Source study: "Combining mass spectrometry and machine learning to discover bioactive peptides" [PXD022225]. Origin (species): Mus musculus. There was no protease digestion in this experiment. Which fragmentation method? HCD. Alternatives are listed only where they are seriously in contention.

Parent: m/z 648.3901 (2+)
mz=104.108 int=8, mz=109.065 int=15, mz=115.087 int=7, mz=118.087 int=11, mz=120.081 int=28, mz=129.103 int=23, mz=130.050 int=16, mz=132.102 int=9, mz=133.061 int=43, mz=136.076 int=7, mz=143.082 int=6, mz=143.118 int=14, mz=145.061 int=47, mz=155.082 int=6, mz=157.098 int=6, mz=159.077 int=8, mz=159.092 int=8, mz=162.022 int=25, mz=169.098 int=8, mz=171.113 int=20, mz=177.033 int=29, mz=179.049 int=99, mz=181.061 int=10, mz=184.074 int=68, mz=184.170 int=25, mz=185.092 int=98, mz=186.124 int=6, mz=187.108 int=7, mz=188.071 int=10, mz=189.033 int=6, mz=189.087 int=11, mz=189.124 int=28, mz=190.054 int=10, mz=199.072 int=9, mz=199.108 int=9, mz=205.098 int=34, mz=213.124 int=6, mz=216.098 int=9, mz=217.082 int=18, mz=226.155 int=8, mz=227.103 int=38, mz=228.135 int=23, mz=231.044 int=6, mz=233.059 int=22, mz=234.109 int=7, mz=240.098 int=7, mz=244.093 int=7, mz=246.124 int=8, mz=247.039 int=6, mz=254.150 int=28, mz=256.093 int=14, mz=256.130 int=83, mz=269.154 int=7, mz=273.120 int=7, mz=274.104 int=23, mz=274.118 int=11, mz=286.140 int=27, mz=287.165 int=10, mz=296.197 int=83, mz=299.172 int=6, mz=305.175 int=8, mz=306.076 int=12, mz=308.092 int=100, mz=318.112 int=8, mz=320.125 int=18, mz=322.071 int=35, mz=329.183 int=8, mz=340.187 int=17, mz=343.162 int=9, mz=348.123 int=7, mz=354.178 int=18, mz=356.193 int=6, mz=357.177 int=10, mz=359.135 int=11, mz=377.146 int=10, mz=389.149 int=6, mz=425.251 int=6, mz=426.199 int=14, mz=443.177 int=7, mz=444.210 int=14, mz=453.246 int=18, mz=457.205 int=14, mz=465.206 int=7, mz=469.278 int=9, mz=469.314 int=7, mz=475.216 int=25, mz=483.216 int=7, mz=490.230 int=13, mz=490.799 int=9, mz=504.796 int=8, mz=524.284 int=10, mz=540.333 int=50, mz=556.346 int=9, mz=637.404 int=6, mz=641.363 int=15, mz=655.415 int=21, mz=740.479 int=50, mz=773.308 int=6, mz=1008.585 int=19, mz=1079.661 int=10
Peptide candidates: {"VGKLASVPAGGAVAV": "90%"}
Molecular formula: C58H102N16O17
Intensity explained: 10%
Cleavages seen: 8 of 14
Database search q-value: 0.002
Measured neutral mass: 1294.766 Da
Matched peaks: y1 at 118.09 | a2 at 129.10 | b2 at 157.10 | y2-H2O at 171.11 | y2 at 189.12 | b11^2+ at 469.28 | b5 at 469.31 | b12^2+ at 504.80 | b6 at 556.35 | b7-H2O at 637.40 | y8 at 641.36 | b7 at 655.42 | b12 at 1008.59